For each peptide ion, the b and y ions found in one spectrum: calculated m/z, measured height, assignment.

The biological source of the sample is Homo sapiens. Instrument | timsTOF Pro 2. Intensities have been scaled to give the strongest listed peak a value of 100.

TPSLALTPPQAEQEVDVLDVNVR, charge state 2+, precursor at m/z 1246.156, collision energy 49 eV
-----
274.187   64.7 [y2+]
470.261   74.3 [b5+]
487.299   45.5 [y4+]
583.345   73.8 [b6+]
602.326   63.1 [y5+]
684.393   100.0 [b7+]
715.410   71.7 [y6+]
781.445   55.6 [b8+]
814.478   41.2 [y7+]
929.505   43.3 [y8+]
-----

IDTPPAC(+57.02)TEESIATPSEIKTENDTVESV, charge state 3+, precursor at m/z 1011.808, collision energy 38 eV
-----
334.161   65.6 [y3+]
433.229   79.8 [y4+]
595.309   84.4 [b6+]
649.304   66.9 [y6+]
755.339   48.2 [b7+]
763.347   45.9 [y7+]
774.375   100.0 [y14++]
892.389   28.9 [y8+]
985.430   30.3 [b9+]
993.437   31.2 [y9+]
1114.472   43.6 [b10+]
1255.576   27.1 [y23++]
1350.631   51.8 [b25++]
1415.153   55.5 [b26++]
-----

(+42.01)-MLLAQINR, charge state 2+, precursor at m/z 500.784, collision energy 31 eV
-----
287.142   28.7 [b2+]
289.162   22.9 [y2+]
400.226   39.4 [b3+]
402.246   32.4 [y3+]
471.264   31.9 [b4+]
530.305   93.3 [y4+]
601.342   100.0 [y5+]
714.426   52.6 [y6+]
827.510   37.4 [y7+]
-----

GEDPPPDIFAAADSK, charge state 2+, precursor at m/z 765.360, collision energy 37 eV
-----
234.145   82.5 [y2+]
302.098   84.2 [b3+]
349.172   64.9 [y3+]
399.151   79.5 [b4+]
420.209   79.5 [y4+]
491.246   100.0 [y5+]
496.204   62.0 [b5+]
562.283   96.5 [y6+]
709.352   83.1 [y7+]
821.368   68.4 [b8+]
822.436   57.3 [y8+]
937.463   45.6 [y9+]
1034.515   62.5 [y10+]
1131.568   48.5 [y11+]
1181.547   51.5 [b12+]
1228.621   31.6 [y12+]
1343.648   40.9 [y13+]
-----

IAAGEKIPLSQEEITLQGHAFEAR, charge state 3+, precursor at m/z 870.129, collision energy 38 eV
-----
246.156   28.2 [y2+]
313.187   43.0 [b4+]
365.685   87.9 [y6++]
375.199   64.1 [y3+]
442.230   18.6 [b5+]
458.225   50.8 [y8++]
514.767   87.9 [y9++]
522.267   45.5 [y4+]
565.291   51.4 [y10++]
570.325   53.3 [b6+]
593.304   41.2 [y5+]
619.343   29.7 [b12++]
621.833   68.8 [y11++]
683.409   65.6 [b7+]
683.864   38.7 [b13++]
730.363   35.0 [y6+]
750.876   62.2 [y13++]
780.461   36.2 [b8+]
787.385   50.8 [y7+]
790.930   40.3 [b15++]
847.472   41.2 [b16++]
858.421   100.0 [y15++]
911.501   19.5 [b17++]
915.443   41.2 [y8+]
963.489   77.4 [y17++]
980.578   31.3 [b10+]
1008.542   34.1 [b19++]
1020.031   62.8 [y18++]
1028.527   24.5 [y9+]
1044.060   35.0 [b20++]
1117.594   19.5 [b21++]
1129.575   36.8 [y10+]
1182.116   35.0 [b22++]
1212.630   75.5 [y22++]
1237.679   12.7 [b12+]
1242.659   23.8 [y11+]
1366.721   16.7 [b13+]
1371.702   10.5 [y12+]
1479.805   27.9 [b14+]
1500.744   24.5 [y13+]
-----

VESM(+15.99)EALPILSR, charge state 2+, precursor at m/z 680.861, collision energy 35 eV
-----
229.118   29.1 [b2+]
262.151   23.9 [y2+]
375.235   28.3 [y3+]
463.186   19.0 [b4+]
488.319   9.3 [y4+]
585.372   100.0 [y5+]
592.228   12.7 [b5+]
663.265   32.3 [b6+]
698.456   61.1 [y6+]
769.493   18.0 [y7+]
776.349   24.3 [b7+]
898.536   12.1 [y8+]
1045.571   16.2 [y9+]
1132.603   14.9 [y10+]
1261.646   12.6 [y11+]
-----

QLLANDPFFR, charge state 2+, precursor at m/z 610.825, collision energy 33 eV
-----
242.150   100.0 [b2+]
355.234   48.4 [b3+]
566.309   84.4 [y4+]
681.336   69.7 [y5+]
795.378   61.5 [y6+]
866.416   63.5 [y7+]
979.500   43.4 [y8+]
1092.584   29.9 [y9+]
-----

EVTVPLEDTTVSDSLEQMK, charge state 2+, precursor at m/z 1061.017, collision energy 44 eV
-----
229.118   44.9 [b2+]
278.153   64.6 [y2+]
330.166   80.3 [b3+]
429.234   85.8 [b4+]
526.287   53.0 [b5+]
639.371   59.1 [b6+]
735.371   46.5 [y6+]
768.414   100.0 [b7+]
850.398   43.4 [y7+]
883.441   32.3 [b8+]
937.430   52.5 [y8+]
984.488   29.3 [b9+]
1036.498   44.4 [y9+]
1184.604   53.5 [b11+]
1238.593   60.6 [y11+]
1692.800   57.1 [y15+]
-----

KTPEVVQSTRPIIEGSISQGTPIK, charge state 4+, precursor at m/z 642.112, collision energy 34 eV
-----
357.250   88.4 [y3+]
365.708   16.9 [y7++]
456.245   19.5 [b4+]
458.297   24.8 [y4+]
515.319   33.0 [y5+]
555.314   22.5 [b5+]
563.814   24.4 [b10++]
643.377   51.1 [y6+]
654.382   15.3 [b6+]
668.883   27.8 [b12++]
725.425   64.6 [b13++]
730.409   100.0 [y7+]
782.441   17.8 [b7+]
798.459   20.1 [y15++]
818.457   34.1 [b15++]
843.493   11.4 [y8+]
848.983   27.5 [y16++]
861.973   33.9 [b16++]
892.499   21.6 [y17++]
918.515   30.9 [b17++]
930.525   9.5 [y9+]
956.529   18.2 [y18++]
962.031   21.6 [b18++]
987.547   12.7 [y10+]
1006.063   25.0 [y19++]
1054.571   23.1 [b20++]
1116.589   17.8 [y11+]
1168.645   8.3 [y22++]
-----

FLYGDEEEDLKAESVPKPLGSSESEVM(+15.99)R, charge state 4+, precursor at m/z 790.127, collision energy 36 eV
-----
261.160   85.6 [b2+]
424.223   46.5 [b3+]
470.706   100.0 [y8++]
550.265   40.9 [y4+]
604.285   51.2 [y11++]
637.297   87.9 [y5+]
716.859   61.9 [y13++]
725.314   85.1 [b6+]
863.396   51.2 [b15++]
909.949   58.6 [y17++]
940.404   30.2 [y8+]
973.996   43.3 [y18++]
1110.510   74.4 [y10+]
1153.065   40.0 [b21++]
1207.562   9.3 [y11+]
-----

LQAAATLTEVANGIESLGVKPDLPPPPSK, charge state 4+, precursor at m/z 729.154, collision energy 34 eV
-----
384.224   41.8 [b4+]
525.303   51.2 [y5+]
669.393   54.2 [b7+]
716.414   52.2 [y14++]
780.935   54.2 [y15++]
899.483   53.7 [b9+]
923.009   95.0 [y18++]
947.520   40.8 [y9+]
958.528   100.0 [y19++]
998.552   60.2 [b10+]
1240.653   36.8 [b13+]
-----

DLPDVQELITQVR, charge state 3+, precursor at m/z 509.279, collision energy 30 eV
-----
274.187   23.3 [y2+]
402.246   18.0 [y3+]
441.198   19.4 [b4+]
503.294   100.0 [y4+]
540.266   25.1 [b5+]
616.378   40.8 [y5+]
649.359   18.8 [y11++]
668.325   19.2 [b6+]
729.462   11.6 [y6+]
858.504   25.1 [y7+]
1085.631   9.4 [y9+]
-----